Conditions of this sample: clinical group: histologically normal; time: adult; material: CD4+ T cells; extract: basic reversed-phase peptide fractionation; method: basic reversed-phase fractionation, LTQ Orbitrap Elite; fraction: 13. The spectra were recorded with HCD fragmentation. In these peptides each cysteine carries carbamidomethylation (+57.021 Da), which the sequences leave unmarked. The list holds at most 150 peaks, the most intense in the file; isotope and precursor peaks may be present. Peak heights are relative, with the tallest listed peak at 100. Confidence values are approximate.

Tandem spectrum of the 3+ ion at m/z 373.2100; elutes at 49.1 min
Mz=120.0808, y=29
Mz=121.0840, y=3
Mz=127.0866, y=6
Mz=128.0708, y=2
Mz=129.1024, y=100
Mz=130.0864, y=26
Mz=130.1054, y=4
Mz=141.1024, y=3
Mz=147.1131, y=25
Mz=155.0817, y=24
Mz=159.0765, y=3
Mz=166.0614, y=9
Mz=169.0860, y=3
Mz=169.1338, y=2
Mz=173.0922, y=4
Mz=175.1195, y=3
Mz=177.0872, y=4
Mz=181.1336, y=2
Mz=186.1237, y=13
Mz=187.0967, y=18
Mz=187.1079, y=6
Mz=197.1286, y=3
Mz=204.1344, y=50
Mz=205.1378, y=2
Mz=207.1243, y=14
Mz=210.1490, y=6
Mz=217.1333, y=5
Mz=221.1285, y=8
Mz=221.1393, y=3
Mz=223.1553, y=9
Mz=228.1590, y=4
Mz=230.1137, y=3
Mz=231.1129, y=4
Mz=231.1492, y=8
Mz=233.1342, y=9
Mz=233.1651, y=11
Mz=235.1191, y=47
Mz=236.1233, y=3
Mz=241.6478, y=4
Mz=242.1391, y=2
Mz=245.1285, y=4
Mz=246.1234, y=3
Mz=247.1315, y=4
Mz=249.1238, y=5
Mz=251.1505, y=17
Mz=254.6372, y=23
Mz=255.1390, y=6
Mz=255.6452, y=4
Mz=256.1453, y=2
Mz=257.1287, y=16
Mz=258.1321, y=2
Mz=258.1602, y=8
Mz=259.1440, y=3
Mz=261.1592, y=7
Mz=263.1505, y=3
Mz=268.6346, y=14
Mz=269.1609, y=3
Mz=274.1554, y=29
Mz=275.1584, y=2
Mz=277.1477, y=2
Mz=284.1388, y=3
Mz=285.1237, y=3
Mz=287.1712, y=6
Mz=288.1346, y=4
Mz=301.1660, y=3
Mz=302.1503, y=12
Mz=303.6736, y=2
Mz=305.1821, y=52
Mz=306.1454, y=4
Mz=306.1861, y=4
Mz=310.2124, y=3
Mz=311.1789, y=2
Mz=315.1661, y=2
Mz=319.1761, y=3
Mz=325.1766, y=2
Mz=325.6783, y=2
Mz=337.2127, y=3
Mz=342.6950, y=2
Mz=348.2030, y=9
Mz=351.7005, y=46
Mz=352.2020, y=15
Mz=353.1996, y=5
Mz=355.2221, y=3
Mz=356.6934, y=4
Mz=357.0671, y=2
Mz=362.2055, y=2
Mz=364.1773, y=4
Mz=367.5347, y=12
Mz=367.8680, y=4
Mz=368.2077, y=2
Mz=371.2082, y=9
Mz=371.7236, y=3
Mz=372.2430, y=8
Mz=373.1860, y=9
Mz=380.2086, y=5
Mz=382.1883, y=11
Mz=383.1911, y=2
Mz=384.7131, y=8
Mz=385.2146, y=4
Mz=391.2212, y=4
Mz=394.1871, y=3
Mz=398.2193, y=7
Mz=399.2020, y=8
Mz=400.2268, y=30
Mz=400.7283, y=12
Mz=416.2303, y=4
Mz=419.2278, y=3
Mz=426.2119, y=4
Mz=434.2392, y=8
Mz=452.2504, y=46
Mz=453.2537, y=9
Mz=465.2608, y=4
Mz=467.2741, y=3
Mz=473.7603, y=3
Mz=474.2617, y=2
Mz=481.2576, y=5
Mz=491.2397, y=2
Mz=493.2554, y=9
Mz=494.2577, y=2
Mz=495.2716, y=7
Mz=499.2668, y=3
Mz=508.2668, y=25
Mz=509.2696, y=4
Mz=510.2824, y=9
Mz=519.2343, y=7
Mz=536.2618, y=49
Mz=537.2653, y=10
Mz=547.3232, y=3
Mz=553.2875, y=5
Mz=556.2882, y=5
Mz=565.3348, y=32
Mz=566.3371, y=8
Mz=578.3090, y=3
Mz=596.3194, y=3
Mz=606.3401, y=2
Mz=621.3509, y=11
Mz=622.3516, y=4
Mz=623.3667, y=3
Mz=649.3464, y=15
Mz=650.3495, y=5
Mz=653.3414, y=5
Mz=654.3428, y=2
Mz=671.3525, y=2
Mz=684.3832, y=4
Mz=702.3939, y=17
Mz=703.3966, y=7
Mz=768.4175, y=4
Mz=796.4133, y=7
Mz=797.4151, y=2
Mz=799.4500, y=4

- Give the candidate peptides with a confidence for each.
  {"(carb)-KFPHLFTGK": "99%"}

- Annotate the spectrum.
  y1-H2O+ = 129.1024, y3+ = 305.1821, y2+ = 204.1344, b4-NH3+ = 536.2618, int(PH) = 235.1191, y6++ = 351.7005, y4+ = 452.2504, y5+ = 565.3348, y7++ = 400.2268, imm F = 120.0808, y1-NH3+ = 130.0864, y1+ = 147.1131, y6+ = 702.3939, int(HL) = 251.1505, b5-NH3+ = 649.3464, y6++ 13C = 352.2020, int(PH-CO) = 207.1243, b4-NH3++ = 268.6346, y2-H2O+ = 186.1237, y7++ 13C = 400.7283, b2-NH3+ = 302.1503, p-NH3+++ = 367.5347, int(LF-CO) = 233.1651, int(FPH) = 382.1883, b4-NH3+ 13C = 537.2653, int(PHL) = 348.2030, int(HL-CO) = 223.1553, y4+ 13C = 453.2537, b3-NH3+ = 399.2020, y5+ 13C = 566.3371, int(FT-CO) = 221.1285, y4-H2O+ = 434.2392, int(FPHL) = 495.2716, int(LF) = 261.1592, b3-H2O+ = 398.2193, y6+ 13C = 703.3966, b6-NH3+ = 796.4133, y3-H2O+ = 287.1712, y2-NH3+ = 187.1079, int(FP-CO) = 217.1333, int(FT) = 249.1238, int(PHLFTG) = 653.3414, b5-NH3+ 13C = 650.3495, b4+ = 553.2875, y1-H2O+ 13C = 130.1054, p-NH3+++ 13C = 367.8680, b3+ = 416.2303, y3+ 13C = 306.1861, int(FTG-H2O) = 288.1346, int(FTG) = 306.1454, y7-H2O++ = 391.2212, int(FP) = 245.1285, y6-H2O+ = 684.3832, int(FT-H2O) = 231.1129, y7+ = 799.4500, y8++ = 473.7603, int(LFTG) = 419.2278, int(TG) = 159.0765, imm F 13C = 121.0840, int(HLFT) = 499.2668, int(PH) 13C = 236.1233, y5-H2O+ = 547.3232, b2-H2O+ = 301.1660, b2+ = 319.1761, int(PHLFT) = 596.3194, b5-NH3++ = 325.1766, y6-H2O++ = 342.6950, y8++ 13C = 474.2617, b4++ = 277.1477, int(FPH) 13C = 383.1911, y2+ 13C = 205.1378, b6-NH3+ 13C = 797.4151, int(LFT) = 362.2055, int(PHLFTG) 13C = 654.3428

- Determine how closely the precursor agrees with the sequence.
  Calculated m/z 373.2099 implies an error of +0.1 ppm.